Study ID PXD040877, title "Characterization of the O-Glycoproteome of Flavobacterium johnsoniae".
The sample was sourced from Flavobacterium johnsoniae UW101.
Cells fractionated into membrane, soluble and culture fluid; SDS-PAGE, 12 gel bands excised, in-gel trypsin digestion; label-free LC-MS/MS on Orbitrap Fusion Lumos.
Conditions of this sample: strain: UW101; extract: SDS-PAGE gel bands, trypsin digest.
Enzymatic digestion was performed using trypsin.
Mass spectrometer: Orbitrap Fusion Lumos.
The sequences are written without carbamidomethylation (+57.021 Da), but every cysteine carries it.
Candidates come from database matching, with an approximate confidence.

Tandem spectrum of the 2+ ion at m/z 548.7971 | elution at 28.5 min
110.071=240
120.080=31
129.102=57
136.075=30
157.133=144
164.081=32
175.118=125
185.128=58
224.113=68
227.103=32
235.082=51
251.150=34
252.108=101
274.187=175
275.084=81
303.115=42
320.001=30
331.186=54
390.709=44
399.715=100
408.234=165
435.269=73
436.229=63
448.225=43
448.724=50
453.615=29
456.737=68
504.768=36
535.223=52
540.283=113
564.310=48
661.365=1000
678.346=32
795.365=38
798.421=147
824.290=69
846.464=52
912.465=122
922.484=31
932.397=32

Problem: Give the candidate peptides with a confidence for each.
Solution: ALNHPELFR
Estimated probability: 0.99

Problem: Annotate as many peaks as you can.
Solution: 110.07: immonium H; 120.08: immonium F; 157.13: a2; 175.12: y1; 185.13: b2; 224.11: internal-NH-CO; 227.10: internal-PE; 252.11: internal-NH; 331.19: y5(2+); 390.71: y6-H2O(2+); 399.72: y6(2+); 408.23: a4; 435.27: y3; 436.23: b4; 448.23: y7-NH3(2+); 456.74: y7(2+); 504.77: y8-NH3(2+); 540.28: precursor-NH3(2+); 564.31: y4; 661.37: y5; 798.42: y6; 912.47: y7

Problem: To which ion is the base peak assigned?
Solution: m/z 661.365 is y5: the last 5 residues (PELFR), charge 1+.